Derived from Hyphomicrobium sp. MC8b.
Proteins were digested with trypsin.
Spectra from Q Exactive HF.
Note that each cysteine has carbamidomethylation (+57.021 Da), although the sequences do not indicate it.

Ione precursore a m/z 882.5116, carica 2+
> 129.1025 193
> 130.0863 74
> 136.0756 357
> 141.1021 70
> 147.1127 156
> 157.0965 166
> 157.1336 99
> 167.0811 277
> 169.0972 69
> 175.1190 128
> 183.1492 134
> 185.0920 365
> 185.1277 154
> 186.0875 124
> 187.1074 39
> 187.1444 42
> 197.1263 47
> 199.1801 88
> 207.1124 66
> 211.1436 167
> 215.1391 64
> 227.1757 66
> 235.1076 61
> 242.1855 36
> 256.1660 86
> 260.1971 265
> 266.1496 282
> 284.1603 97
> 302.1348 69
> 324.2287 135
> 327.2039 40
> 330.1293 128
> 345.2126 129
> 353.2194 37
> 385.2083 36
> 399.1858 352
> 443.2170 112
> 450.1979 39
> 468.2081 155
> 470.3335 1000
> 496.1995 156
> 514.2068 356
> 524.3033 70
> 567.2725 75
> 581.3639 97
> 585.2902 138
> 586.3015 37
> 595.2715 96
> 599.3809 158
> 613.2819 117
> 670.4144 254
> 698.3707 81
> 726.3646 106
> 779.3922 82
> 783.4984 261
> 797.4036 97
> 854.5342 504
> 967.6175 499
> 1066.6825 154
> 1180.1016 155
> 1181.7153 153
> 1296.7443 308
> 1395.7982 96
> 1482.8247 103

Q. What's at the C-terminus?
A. Residue: lysine (K).

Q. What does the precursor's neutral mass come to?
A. The expression (m/z − 1.00728) × 2 evaluates to 1763.009 Da.

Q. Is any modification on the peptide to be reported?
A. None to report.

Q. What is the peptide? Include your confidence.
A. LAPSVDDVIALAEPILK (99%)

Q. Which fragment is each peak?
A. 129.1025: y1-H2O, 130.0863: y1-NH3, 141.1021: AP-CO internal, 147.1127: y1, 157.0965: PS-CO internal, 157.1336: a2, 167.0811: PS-H2O internal, 169.0972: AP internal, 183.1492: PI-CO internal, 185.0920: PS internal, 185.1277: b2, 187.1074: SV internal, 199.1801: IL-CO internal, 211.1436: PI internal, 227.1757: IL internal, 242.1855: y2-H2O, 256.1660: ALA internal, 260.1971: y2, 266.1496: PSV-H2O internal, 284.1603: PSV internal, 302.1348: SVD internal, 324.2287: PIL internal, 330.1293: VDD internal, 385.2083: ALAE internal, 399.1858: PSVD internal, 443.2170: DDVI internal, 470.3335: y4, 581.3639: y5-H2O, 599.3809: y5, 613.2819: PSVDDV internal, 670.4144: y6, 779.3922: b8-H2O, 783.4984: y7, 797.4036: b8, 854.5342: y8, 967.6175: y9, 1066.6825: y10, 1181.7153: y11, 1296.7443: y12, 1395.7982: y13

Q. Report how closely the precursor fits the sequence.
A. The calculated m/z is 882.5113, so the error is +0.3 ppm.

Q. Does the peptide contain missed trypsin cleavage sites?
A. Missed cleavages: none.